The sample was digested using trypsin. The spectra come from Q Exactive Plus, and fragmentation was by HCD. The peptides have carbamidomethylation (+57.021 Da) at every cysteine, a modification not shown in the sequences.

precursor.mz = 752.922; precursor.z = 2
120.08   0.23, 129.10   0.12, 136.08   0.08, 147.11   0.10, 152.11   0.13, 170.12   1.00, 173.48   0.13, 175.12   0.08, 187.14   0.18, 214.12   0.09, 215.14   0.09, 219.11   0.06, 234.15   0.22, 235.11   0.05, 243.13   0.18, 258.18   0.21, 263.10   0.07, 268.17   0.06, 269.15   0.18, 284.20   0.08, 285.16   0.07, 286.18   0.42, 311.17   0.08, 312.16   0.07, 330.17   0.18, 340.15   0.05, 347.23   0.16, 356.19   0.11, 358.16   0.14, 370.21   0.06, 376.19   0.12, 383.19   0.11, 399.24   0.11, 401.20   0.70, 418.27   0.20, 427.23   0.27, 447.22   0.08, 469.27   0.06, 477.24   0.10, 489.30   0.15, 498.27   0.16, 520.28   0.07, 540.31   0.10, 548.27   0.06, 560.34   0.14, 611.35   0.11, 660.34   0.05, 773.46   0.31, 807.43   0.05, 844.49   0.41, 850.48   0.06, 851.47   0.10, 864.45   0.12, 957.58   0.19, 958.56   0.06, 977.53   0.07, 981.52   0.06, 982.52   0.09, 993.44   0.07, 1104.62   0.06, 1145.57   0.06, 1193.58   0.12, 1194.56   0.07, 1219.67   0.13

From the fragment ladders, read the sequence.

At charge 2+, a precursor m/z of 752.922 gives a neutral mass of 1503.829 Da.

y ions in order from the C-terminus, measured from water plus a proton (19.018):
y1 147.11: +128.09 = K
y2 234.15: +87.04 = S
y3 347.23: +113.08 = L/I
y4 418.27: +71.04 = A
y5 489.30: +71.03 = A
y6 560.34: +71.04 = A
y? 773.46: +213.12 = perhaps G + R, or N + V (order unknown)
y? 844.49: +71.03 = A
y? 957.58: +113.09 = L/I
y? 1219.67: +262.09 = perhaps D + F, or M + M (order unknown)
Beyond the last y ion, up to the whole peptide (MH+): 285.17 = perhaps V + W (order unknown)

b-ion series, N-terminus onward, starting at 1.007 (a proton):
b? 286.18: +285.17 = an unresolved gap
b? 401.20: +115.02 = D
b? 548.27: +147.07 = F

So far the sequence reads [gap 285.17]DFLA[gap 213.12]AAALSK, with masses in place of the unread parts. Read L as L or I.

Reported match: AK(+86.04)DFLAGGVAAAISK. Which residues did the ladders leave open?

285.17 Da is AK(+86.04), whose residues add up to 285.169.
213.12 Da is GGV, whose residues add up to 213.111.
Its calculated mass is 1503.830 Da, and the precursor gives 1503.829.

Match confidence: highly likely
Assignments: 401.20 b3; 286.18 b2; 844.49 y10; 773.46 y9; 120.08 immonium F; 234.15 y2; 258.18 a2; 418.27 y4; 957.58 y11; 269.15 b2-NH3; 330.17 internal-K(+86.04)D; 347.23 y3; 489.30 y5; 560.34 y6; 1219.67 y13; 129.10 y1-H2O; 376.19 internal-DFL; 383.19 b3-H2O; 147.11 y1; 477.24 internal-K(+86.04)DF; 214.12 internal-GGV; 447.22 internal-DFLA; 285.16 internal-AGGV; 263.10 internal-DF; 520.28 a4; 548.27 b4; 268.17 b2-H2O; 235.11 internal-DF-CO